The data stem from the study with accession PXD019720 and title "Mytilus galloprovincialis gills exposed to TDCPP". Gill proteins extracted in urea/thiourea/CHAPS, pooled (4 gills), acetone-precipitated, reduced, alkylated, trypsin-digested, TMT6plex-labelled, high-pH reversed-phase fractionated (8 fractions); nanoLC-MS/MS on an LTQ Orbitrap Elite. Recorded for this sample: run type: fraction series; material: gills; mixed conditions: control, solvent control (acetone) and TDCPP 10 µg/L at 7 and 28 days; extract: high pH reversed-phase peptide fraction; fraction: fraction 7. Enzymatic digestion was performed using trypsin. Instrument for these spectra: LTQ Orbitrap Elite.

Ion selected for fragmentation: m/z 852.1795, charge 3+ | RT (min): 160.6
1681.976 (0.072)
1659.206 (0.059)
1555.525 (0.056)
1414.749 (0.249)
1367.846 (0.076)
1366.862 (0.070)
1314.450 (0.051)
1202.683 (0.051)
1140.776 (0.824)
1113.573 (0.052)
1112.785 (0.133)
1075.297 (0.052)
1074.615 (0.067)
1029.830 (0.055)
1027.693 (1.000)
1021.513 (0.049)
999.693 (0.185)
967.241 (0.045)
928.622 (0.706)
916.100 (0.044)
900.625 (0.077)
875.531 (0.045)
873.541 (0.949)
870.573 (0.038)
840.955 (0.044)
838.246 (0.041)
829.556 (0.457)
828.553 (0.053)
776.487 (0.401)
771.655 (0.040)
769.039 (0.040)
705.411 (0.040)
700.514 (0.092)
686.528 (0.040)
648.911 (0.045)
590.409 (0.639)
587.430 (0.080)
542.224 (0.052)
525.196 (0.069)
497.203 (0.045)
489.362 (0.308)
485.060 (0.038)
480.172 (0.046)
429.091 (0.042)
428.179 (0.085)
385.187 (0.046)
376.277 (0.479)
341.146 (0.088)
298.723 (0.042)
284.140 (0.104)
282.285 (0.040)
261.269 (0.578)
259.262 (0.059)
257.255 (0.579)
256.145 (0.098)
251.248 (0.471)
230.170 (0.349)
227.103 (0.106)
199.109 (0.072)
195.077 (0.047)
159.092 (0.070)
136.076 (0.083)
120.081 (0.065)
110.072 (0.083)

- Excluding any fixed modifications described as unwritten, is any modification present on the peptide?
  Yes, the peptide has a TMT 6/10/11-plex tag on the N-terminus, a TMT 6/10/11-plex tag on K1 and a TMT 6/10/11-plex tag on K16.

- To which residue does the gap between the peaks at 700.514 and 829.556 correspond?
  The gap is 129.042, which matches glutamate (E), residue mass 129.043.

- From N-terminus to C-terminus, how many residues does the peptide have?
  It contains 16 residues.

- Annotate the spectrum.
  m/z 376.277: y1
m/z 489.362: y2
m/z 590.409: y3
m/z 776.487: y4
m/z 873.541: y5
m/z 1074.615: y7
m/z 1414.749: y10
m/z 587.430: b1
m/z 700.514: b2
m/z 829.556: b3
m/z 928.622: b4
m/z 1027.693: b5
m/z 1140.776: b6
m/z 1366.862: b8
m/z 1681.976: b11
m/z 900.625: a4
m/z 999.693: a5
m/z 1112.785: a6
m/z 199.109: int. PE-CO
m/z 227.103: int. PE
m/z 256.145: int. PW-CO
m/z 284.140: int. PW
m/z 341.146: int. PEN
m/z 385.187: int. PWT
m/z 428.179: int. PENS
m/z 542.224: int. PENSN
m/z 159.092: imm(W)
m/z 230.170: tag ion

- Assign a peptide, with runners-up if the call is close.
  [TMT6plex]-K[TMT6plex]LEVVLPENSNPWTIK[TMT6plex]
Chance of being right: 0.99
Other candidates: none found